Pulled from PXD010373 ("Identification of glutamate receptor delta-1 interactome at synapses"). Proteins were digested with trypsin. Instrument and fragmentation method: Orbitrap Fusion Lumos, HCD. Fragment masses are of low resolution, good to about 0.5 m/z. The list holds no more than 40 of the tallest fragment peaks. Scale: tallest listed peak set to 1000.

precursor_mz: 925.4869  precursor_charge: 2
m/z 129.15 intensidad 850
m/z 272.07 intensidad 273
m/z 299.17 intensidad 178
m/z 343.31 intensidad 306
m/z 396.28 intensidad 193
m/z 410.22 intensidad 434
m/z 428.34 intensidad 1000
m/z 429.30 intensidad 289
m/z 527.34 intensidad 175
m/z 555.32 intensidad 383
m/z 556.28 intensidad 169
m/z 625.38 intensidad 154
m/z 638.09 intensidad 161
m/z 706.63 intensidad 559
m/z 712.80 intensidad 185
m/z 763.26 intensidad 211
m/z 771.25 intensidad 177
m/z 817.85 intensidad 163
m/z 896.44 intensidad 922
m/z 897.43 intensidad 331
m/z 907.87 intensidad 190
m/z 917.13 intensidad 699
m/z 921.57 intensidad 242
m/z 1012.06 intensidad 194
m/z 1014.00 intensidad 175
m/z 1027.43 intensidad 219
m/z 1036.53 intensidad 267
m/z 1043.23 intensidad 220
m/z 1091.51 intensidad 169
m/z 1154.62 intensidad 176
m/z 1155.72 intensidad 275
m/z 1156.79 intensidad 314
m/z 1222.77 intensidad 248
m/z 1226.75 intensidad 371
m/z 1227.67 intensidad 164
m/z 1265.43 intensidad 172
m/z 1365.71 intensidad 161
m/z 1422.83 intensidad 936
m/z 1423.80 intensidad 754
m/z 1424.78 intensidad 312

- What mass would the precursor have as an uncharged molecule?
  1848.959 Da, found by subtracting 1.00728 from the m/z and multiplying the difference by 2.

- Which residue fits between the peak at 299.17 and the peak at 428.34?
  The gap equals 129.17 and corresponds to glutamate (E), which has a residue mass of 129.04.

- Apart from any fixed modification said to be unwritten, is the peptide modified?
  No modification to report.

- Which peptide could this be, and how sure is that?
  GLKEPVAQMPLMPDAPR [firm]

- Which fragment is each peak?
  272.07: y2+
343.31: y3+
555.32: y5+
896.44: y8+
1027.43: y9+
1155.72: y10+
1226.75: y11+
1422.83: y13+
299.17: b3+
428.34: b4+
410.22: b4-H2O+
429.30: b4+ M+1
556.28: y5+ M+1
897.43: y8+ M+1
1227.67: y11+ M+1
1423.80: y13+ M+1